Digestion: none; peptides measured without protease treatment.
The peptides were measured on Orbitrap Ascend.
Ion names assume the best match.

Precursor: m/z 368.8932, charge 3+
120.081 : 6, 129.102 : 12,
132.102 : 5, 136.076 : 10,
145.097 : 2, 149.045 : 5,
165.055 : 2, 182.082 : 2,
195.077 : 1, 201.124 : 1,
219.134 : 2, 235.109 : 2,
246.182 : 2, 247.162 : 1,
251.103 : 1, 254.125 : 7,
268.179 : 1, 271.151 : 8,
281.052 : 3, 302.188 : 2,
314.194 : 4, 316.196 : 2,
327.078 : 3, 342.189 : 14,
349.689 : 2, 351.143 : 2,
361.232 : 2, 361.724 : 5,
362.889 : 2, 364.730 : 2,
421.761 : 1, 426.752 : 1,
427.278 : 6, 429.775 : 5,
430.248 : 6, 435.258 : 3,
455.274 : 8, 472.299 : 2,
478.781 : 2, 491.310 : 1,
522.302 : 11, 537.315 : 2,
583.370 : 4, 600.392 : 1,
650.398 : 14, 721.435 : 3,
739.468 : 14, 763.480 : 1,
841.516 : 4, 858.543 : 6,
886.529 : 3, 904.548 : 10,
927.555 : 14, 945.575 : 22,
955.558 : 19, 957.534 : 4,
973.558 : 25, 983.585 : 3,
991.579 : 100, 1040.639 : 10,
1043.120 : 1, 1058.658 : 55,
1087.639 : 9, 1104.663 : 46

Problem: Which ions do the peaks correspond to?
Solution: 120.081 -> imm F; 132.102 -> y1; 201.124 -> y2-18; 219.134 -> y2; 254.125 -> b2-17; 271.151 -> b2; 314.194 -> a3; 342.189 -> b3; 361.232 -> b6-18^2; 361.724 -> b6-17^2; 362.889 -> precursor-18^3; 427.278 -> a4; 435.258 -> b7-17^2; 455.274 -> b4; 478.781 -> b8-17^2; 522.302 -> y4; 583.370 -> b5; 650.398 -> y5; 739.468 -> b6; 763.480 -> y6; 858.543 -> a7; 886.529 -> b7; 945.575 -> a8; 955.558 -> b8-18; 973.558 -> b8; 1104.663 -> precursor

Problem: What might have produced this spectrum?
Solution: NRALKRFSL
Estimated confidence: 0.99
Alternative assignments: n/a

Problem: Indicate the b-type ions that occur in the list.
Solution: b2, b3, b4, b5, b6, b7 and b8.

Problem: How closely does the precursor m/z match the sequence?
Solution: The expected m/z is 368.8927, making the error +1.3 ppm.

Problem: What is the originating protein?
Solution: E3 ubiquitin-protein ligase TRIM56 (TRIM56, Q9BRZ2), residues 528 to 536.